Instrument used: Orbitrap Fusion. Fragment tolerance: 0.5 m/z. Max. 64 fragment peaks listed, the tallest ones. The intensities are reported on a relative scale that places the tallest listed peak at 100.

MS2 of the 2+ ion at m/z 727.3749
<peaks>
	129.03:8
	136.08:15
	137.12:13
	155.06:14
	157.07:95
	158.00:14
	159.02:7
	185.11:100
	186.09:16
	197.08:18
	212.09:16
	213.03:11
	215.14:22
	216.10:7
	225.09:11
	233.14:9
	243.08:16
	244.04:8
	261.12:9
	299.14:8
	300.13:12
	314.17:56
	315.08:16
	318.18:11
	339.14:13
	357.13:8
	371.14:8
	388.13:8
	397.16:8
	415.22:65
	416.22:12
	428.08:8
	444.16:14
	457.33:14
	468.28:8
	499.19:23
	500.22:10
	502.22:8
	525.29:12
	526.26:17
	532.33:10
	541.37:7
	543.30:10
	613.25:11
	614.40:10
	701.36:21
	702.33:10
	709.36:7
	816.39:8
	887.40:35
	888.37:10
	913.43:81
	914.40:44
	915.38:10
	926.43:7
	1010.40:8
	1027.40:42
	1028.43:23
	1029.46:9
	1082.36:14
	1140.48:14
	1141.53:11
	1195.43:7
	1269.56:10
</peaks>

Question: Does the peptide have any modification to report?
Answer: Yes, as follows: a heavy SILAC label on K13.

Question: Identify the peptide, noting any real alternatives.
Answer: AIEINPDSAQPYK(+8.01)
Estimated confidence: very high, 99%
Other possibilities: n/a

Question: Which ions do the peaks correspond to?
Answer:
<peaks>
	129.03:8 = n/a
	136.08:15 = imm(Y)
	137.12:13 = n/a
	155.06:14 = y1
	157.07:95 = a2
	158.00:14 = n/a
	159.02:7 = n/a
	185.11:100 = b2
	186.09:16 = n/a
	197.08:18 = n/a
	212.09:16 = n/a
	213.03:11 = n/a
	215.14:22 = n/a
	216.10:7 = n/a
	225.09:11 = n/a
	233.14:9 = n/a
	243.08:16 = n/a
	244.04:8 = n/a
	261.12:9 = n/a
	299.14:8 = n/a
	300.13:12 = y2-H2O
	314.17:56 = b3
	315.08:16 = n/a
	318.18:11 = y2
	339.14:13 = n/a
	357.13:8 = n/a
	371.14:8 = n/a
	388.13:8 = n/a
	397.16:8 = y3-H2O
	415.22:65 = y3
	416.22:12 = y3 M+1
	428.08:8 = n/a
	444.16:14 = n/a
	457.33:14 = y8^2
	468.28:8 = n/a
	499.19:23 = n/a
	500.22:10 = n/a
	502.22:8 = n/a
	525.29:12 = y4-H2O
	526.26:17 = y4-NH3
	532.33:10 = n/a
	541.37:7 = b5
	543.30:10 = y4
	613.25:11 = n/a
	614.40:10 = n/a
	701.36:21 = y6
	702.33:10 = y6 M+1
	709.36:7 = n/a
	816.39:8 = y7
	887.40:35 = n/a
	888.37:10 = n/a
	913.43:81 = y8
	914.40:44 = y8 M+1
	915.38:10 = n/a
	926.43:7 = n/a
	1010.40:8 = y9-NH3
	1027.40:42 = y9
	1028.43:23 = y9 M+1
	1029.46:9 = n/a
	1082.36:14 = n/a
	1140.48:14 = y10
	1141.53:11 = y10 M+1
	1195.43:7 = n/a
	1269.56:10 = y11
</peaks>

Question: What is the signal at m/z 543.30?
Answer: m/z 543.30 = y4; the last 4 residues (QPYK), charge 1+.

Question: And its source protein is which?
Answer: Putative protein FAM10A4 (ST13P4, Q8IZP2), residues 170 to 182 (other genes whose proteins hold it: 2).

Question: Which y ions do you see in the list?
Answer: y1, y2, y3, y4, y6, y7, y8, y9, y10 and y11.

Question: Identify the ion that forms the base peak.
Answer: That peak, m/z 185.11, is b2: the first 2 residues (AI), charge 1+.